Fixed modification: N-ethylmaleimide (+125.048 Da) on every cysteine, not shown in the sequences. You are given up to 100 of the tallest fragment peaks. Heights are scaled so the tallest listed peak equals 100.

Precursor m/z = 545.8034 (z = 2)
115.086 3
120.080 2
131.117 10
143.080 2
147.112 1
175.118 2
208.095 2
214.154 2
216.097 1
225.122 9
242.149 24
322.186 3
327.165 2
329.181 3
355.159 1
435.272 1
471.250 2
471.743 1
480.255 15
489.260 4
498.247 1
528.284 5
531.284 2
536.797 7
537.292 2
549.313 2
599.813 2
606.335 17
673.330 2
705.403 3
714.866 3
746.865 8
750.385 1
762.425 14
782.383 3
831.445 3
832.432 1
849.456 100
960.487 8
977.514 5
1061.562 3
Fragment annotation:
  175.118 y(1) +R
  322.186 y(2) +F
  435.272 y(3) +L
  549.313 y(4) +N
  606.335 y(5) +G
  705.403 y(6) +V
  762.425 y(7) +G
  849.456 y(8) +S
  977.514 y(9) +Q
  489.260 y(9)²⁺
  242.149 b(2) +IQ
  329.181 b(3) +S
  831.445 y(8)-H2O
  832.432 y(8)-NH3
  960.487 y(9)-NH3
  480.255 y(9)-H2O²⁺
  225.122 b(2)-NH3
  214.154 a(2)
  536.797 precursor-H2O²⁺
  537.292 precursor-NH3²⁺
  216.097 int QS
  120.080 immonium F
Best hit: IQSGVGNLFR (0.99)
Modified residues: none
Error: -0.8 ppm
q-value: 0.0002
Precursor neutral mass: 1089.592 Da
Residues whose order the peaks leave open: none

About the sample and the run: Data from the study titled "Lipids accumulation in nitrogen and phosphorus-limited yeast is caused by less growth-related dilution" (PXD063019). Organisms in this study: Yarrowia lipolytica and Rhodotorula toruloides. The sample: strain: IFO0880; material: cells; method: label-free data-dependent acquisition, Orbitrap Fusion Lumos. Digest: trypsin. Which fragmentation method? HCD.